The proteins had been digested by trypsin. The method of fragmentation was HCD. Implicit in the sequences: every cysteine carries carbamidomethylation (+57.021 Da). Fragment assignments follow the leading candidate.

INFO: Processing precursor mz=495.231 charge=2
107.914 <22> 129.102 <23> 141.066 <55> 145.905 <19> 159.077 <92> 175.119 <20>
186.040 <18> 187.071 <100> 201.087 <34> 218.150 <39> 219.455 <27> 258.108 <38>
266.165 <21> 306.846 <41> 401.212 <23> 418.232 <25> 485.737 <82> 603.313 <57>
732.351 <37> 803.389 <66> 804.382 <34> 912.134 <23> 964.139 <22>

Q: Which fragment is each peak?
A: [(218.150, "y2"), (418.232, "y4"), (603.313, "y6"), (732.351, "y7"), (803.389, "y8"), (187.071, "b2"), (258.108, "b3"), (129.102, "y1-H2O"), (159.077, "a2"), (201.087, "int. EA")]

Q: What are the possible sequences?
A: {"GEAEGQAEAK": "99%"}

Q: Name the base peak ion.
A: The peak at m/z 187.071 comes from b2, that is, the first 2 residues (GE), charge 1+.

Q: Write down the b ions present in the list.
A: b2 and b3.